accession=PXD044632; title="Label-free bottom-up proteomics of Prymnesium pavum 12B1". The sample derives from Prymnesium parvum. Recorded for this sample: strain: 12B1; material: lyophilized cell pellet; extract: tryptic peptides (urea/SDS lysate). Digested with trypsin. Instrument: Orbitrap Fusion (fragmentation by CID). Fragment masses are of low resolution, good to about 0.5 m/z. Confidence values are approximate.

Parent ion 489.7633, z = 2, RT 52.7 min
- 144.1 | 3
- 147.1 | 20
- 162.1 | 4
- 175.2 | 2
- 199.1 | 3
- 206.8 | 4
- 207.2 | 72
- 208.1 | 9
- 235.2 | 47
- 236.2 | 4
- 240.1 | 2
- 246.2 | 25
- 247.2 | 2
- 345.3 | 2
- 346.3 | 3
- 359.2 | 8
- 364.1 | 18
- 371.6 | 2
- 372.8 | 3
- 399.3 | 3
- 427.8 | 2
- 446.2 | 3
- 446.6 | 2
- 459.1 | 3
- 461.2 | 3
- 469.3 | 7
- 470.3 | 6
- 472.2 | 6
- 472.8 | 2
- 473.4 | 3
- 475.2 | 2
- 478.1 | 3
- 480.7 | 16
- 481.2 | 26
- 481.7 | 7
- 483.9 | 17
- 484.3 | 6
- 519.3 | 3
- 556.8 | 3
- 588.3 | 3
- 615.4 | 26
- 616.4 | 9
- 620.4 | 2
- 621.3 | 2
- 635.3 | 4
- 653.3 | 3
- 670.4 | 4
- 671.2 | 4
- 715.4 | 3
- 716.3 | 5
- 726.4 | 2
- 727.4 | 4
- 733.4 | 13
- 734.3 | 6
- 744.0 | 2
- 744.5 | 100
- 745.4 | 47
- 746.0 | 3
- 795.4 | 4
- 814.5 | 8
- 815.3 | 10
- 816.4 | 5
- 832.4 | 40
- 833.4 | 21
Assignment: SFEQQLVK (prob. 0.98)
Mods: none | Elemental formula: C44H71N11O14 | Precursor mass error: -6.3 ppm | Matched intensity: 75% | Cleavages seen: 5 of 7 | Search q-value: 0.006 | Species: Prymnesium parvum | Measured neutral mass: 977.512 Da | Order not fixed by the main ion series: S1-F2
What each peak is:
ion	m/z
y6+	744.5
a2+	207.2
y6+ isotope	745.4
b2+	235.2
b7+	832.4
y5+	615.4
y2+	246.2
b7+ isotope	833.4
y1+	147.1
b3+	364.1
parent-H2O++	480.7
b6+	733.4
b7-NH3+	815.3
y5+ isotope	616.4
b7-H2O+	814.5
y3+	359.2
y4-H2O+	469.3
b6+ isotope	734.3
b7-NH3+ isotope	816.4
b6-NH3+	716.3
y6-NH3+	727.4
b6-H2O+	715.4
b4-NH3+	475.2
y6-H2O+	726.4